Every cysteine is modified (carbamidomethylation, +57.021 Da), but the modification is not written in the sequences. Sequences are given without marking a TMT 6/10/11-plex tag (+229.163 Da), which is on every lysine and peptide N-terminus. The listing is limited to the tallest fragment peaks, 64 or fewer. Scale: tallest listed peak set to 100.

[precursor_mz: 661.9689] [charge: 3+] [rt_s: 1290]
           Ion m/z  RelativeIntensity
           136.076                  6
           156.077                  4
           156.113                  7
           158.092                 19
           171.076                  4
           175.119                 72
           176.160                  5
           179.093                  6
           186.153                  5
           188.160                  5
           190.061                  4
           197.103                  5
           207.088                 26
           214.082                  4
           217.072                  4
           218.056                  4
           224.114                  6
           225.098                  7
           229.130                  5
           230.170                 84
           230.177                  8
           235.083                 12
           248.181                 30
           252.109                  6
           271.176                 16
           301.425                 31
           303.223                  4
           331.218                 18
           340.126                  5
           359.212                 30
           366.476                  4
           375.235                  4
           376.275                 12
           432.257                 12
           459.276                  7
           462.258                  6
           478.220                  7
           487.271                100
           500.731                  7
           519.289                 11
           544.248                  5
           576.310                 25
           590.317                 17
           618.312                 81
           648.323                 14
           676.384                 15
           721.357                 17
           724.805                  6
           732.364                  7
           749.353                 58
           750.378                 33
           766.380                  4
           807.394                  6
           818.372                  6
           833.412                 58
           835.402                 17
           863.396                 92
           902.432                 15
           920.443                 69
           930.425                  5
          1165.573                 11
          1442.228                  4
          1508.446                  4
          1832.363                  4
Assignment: EQMMNHSM[+15.9949]SSGSGSLR [99%]
Modified residues: oxidation on M8
Theoretical neutral mass: 1982.8811 Da
Error: +1.9 ppm
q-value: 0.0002
Protein match: Disks large homolog 2 (Dlg2, Q91XM9)
Observed mass: 1982.885 Da
Order not shown by the fragments: S14-L15
Marked peaks: y1-NH3 158.092; y1 175.119; internal HS-CO 197.103; internal HS-H2O 207.088; internal NH-CO 224.114; internal HS 225.098; cleaved tag 230.170; internal NH 252.109; y2-NH3 271.176; a1 331.218; b1 359.212; y3 375.235; y4 432.257; a2 459.276; b2 487.271; b6^2 500.731; y5 519.289; b7^2 544.248; y6 576.310; a3 590.317; b3 618.312; a4 721.357; y8-H2O 732.364; b4 749.353; y8 750.378; y9-CH4SO 833.412; a5 835.402; b5 863.396; y10-CH4SO 920.443

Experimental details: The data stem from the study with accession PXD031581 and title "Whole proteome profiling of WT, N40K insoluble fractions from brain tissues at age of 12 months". Taxon: Mus musculus. Sample conditions: run type: fraction series; material: hippocampus; time: 12 months of age; extract: RIPA-insoluble fraction (8 M urea, 2% SDS); tmt mix: wild type and N40K transgenic; fraction: 33. Peptides were generated by digestion with trypsin. Fragment spectra were generated by HCD and measured on Q Exactive HF.